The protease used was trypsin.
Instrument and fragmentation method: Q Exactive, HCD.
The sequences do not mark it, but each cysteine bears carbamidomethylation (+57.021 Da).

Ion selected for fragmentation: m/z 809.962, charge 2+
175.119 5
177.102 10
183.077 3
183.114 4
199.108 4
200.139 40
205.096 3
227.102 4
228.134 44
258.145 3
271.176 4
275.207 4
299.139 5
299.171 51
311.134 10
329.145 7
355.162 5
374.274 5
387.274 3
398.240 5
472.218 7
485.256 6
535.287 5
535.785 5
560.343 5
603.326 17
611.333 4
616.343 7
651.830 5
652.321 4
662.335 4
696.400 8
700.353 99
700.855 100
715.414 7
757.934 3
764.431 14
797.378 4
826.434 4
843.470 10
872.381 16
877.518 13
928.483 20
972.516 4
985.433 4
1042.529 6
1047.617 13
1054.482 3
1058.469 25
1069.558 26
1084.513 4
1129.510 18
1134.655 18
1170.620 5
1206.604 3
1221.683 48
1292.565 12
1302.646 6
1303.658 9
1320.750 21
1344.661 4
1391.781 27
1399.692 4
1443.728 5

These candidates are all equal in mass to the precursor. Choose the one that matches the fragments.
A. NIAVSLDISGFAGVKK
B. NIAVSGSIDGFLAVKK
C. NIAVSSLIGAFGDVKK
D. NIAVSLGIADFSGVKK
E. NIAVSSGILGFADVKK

Best fit: E
Matched b and y fragment ions: 10 for A, 11 for B, 12 for C, 10 for D and 14 for E.

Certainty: 99%
Labelled peaks: a2 at 200.139; b2 at 228.134; internal-AVS at 258.145; a3 at 271.176; y2 at 275.207; b3 at 299.171; y3 at 374.274; b4 at 398.240; y5 at 560.343; y14 2+ at 696.400; y7 at 764.431; y8 at 877.518; y10 at 1047.617; y11 at 1134.655; y12 at 1221.683; y13 at 1320.750; y14 at 1391.781
Probable co-eluting peptide: AFPPYNPEVPPAYR (2+, m/z 809.41): y1 at 175.119; y5 at 603.326; y8 at 928.483; y9 at 1042.529; y11 at 1302.646; y12 at 1399.692